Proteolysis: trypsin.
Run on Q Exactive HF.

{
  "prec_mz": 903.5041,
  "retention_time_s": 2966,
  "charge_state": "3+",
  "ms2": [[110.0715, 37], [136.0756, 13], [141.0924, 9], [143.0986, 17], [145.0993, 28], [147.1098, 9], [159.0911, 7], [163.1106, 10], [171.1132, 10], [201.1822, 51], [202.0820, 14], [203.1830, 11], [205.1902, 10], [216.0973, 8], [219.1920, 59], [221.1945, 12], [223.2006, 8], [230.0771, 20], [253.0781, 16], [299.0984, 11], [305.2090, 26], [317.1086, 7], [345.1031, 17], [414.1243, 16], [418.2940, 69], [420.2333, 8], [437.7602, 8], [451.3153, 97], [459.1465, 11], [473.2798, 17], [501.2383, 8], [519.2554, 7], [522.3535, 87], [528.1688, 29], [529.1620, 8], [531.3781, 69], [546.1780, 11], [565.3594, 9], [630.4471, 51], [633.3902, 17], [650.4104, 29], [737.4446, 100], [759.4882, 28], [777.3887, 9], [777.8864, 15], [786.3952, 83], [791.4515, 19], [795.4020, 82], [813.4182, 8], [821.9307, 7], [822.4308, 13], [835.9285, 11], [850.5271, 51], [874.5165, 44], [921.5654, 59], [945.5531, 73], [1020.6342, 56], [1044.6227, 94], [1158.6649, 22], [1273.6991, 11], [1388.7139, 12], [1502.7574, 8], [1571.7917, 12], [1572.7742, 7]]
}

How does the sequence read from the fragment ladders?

The precursor ion (m/z 903.5041, charge 3+) has a neutral mass of 2707.490 Da.

In the y series, reading runs from the C-terminus and begins at water plus a proton (19.018):
y1 451.3153: +432.2975 = K(+304.21)
y2 522.3535: +71.0382 = A
y3 650.4104: +128.0569 = Q
y4 737.4446: +87.0342 = S
y5 850.5271: +113.0825 = L/I
y6 921.5654: +71.0383 = A
y7 1020.6342: +99.0688 = V
Taking the last y ion from MH+ leaves 1687.86 = a gap that this step does not resolve

b ladder from the N-terminus, baseline proton = 1.007:
b1 418.2940: +417.2867 = L/I with the terminal +304.21
b2 531.3781: +113.0841 = L/I
b3 630.4471: +99.0690 = V
b4 759.4882: +129.0411 = E
b5 874.5165: +115.0283 = D
b6 945.5531: +71.0366 = A
b7 1044.6227: +99.0696 = V
b8 1158.6649: +114.0422 = N
b9 1273.6991: +115.0342 = D
b10 1388.7139: +115.0148 = D
b11 1502.7574: +114.0435 = N

Joining the ladders at b 1502.7574 and y 1020.6342: 186.11 = a gap that could be S + V

Together the steps give [iTRAQ8plex]-LLVEDAVNDDN(186.11 Da)VALSQAK[iTRAQ8plex], with each open stretch written as its mass. Leu and Ile weigh the same, so both are written L.

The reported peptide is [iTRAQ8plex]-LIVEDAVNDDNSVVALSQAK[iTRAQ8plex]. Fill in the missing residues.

186.11 = SV (calculated 186.100)
Its calculated mass is 2707.485 Da, and the precursor gives 2707.490.

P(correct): 99%
Fragment annotation:
737.4446	y4
451.3153	y1
1044.6227	b7
522.3535	y2
945.5531	b6
531.3781	b2
418.2940	b1
921.5654	y6
1020.6342	y7
850.5271	y5
630.4471	b3
874.5165	b5
650.4104	y3
759.4882	b4
305.2090	tag ion
1158.6649	b8
230.0771	int(ND)
345.1031	int(NDD)
633.3902	y3-NH3
202.0820	int(NS)
1571.7917	b12-H2O
1388.7139	b10
1273.6991	b9
459.1465	int(NDDN)
299.0984	int(DNS-H2O)
171.1132	int(AV)
1502.7574	b11
216.0973	int(SQ)
317.1086	int(DNS)
1572.7742	b12-NH3